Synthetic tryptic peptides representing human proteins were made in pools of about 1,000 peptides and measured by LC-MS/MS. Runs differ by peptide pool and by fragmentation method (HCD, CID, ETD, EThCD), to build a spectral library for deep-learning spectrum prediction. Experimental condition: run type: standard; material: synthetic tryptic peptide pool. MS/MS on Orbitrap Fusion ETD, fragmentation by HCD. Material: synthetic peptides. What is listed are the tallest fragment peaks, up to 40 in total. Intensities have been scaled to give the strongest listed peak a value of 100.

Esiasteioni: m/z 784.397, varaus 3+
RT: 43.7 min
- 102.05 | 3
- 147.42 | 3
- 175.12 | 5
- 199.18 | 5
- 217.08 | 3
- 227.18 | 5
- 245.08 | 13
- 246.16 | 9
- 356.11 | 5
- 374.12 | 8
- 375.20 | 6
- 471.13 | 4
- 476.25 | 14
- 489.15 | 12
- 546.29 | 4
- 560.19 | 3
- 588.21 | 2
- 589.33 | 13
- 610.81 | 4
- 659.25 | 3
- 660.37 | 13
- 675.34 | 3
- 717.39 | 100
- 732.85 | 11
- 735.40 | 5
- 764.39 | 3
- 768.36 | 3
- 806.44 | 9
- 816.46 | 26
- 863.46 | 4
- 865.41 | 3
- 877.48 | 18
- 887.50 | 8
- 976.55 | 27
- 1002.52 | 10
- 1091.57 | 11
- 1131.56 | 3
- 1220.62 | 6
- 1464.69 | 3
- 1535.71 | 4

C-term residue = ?
R, that is, arginine.

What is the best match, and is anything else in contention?
LLLEHEAAVDEEDAVGALTEAR
Match probability: 99%
Close rivals: -

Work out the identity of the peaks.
{"immonium E": 102.05, "y1": 175.12, "a2": 199.18, "internal DE-CO": 217.08, "b2": 227.18, "internal DE": 245.08, "y2": 246.16, "internal DEE-H2O": 356.11, "internal DEE": 374.12, "y3": 375.20, "y4": 476.25, "internal DEED": 489.15, "b10++": 546.29, "y5": 589.33, "b11++": 610.81, "y6": 660.37, "b12++": 675.34, "y7": 717.39, "b13++": 732.85, "b6": 735.40, "b14++": 768.36, "b7": 806.44, "y8": 816.46, "b8": 877.48, "y9": 887.50, "b9": 976.55, "y10": 1002.52, "b10": 1091.57, "y11": 1131.56, "b11": 1220.62, "b13": 1464.69, "b14": 1535.71}

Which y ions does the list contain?
y1, y2, y3, y4, y5, y6, y7, y8, y9, y10 and y11.

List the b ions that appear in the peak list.
b2, b6, b7, b8, b9, b10, b11, b12, b13 and b14.